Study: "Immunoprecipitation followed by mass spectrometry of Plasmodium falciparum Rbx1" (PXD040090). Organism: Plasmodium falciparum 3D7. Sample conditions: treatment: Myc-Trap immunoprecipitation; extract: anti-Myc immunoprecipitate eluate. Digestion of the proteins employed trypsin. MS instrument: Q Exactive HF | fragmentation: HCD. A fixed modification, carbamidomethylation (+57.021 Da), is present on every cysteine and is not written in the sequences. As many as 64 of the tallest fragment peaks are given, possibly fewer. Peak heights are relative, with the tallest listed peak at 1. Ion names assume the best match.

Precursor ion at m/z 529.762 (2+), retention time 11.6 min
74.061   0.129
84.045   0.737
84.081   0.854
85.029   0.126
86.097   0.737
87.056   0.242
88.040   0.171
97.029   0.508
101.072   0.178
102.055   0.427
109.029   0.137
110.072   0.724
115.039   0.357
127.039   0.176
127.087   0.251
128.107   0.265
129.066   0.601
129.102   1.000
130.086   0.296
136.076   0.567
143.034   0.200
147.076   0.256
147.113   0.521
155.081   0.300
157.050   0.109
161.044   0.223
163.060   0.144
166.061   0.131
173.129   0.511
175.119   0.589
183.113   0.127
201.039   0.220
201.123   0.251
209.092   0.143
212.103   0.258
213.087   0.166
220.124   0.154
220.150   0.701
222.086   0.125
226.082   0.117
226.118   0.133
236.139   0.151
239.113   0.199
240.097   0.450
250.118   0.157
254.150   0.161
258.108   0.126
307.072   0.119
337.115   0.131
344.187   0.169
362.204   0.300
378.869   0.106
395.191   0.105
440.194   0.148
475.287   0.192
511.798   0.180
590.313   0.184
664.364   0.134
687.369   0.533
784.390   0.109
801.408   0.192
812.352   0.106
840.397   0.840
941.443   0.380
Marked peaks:
147.11,y1 +K
362.20,y3 +SQ
475.29,y4 +L
590.31,y5 +D
687.37,y6 +P
344.19,y6^2+
801.41,y7 +N
258.11,b2 +EQ
129.10,y1-H2O
130.09,y1-NH3
240.10,b2-H2O
102.06,a1
84.05,immonium E-H2O
84.08,immonium K-NH3
86.10,immonium L/I
87.06,immonium N
88.04,immonium D
101.07,immonium Q
Best hit: EQNPDLSQK (very strong, 99%)
Chemical formula: C43H71N13O18 | Theoretical neutral mass: 1057.5040 Da | Source protein: Parasitophorous vacuolar protein 1 (PF3D7_1129100, Q8II72) | Organism: Plasmodium falciparum | Observed mass: 1057.509 Da | Residues whose order the peaks leave open: E1-Q2, S7-Q8